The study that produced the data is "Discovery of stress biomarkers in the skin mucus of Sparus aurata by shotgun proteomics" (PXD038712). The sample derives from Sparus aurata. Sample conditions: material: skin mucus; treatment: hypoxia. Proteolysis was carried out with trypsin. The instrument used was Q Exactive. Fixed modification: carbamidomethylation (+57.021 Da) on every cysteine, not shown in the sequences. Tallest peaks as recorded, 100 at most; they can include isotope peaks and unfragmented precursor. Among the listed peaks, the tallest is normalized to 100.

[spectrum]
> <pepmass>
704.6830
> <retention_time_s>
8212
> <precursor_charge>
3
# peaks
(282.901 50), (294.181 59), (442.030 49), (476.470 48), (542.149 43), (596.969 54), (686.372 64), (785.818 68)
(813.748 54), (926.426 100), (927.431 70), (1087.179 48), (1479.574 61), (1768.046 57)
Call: LKLESDLQQMTGMVEDFK 0.60
Peak annotations: 294.181 y2, 686.372 b6, 926.426 y8, 927.431 y8 13C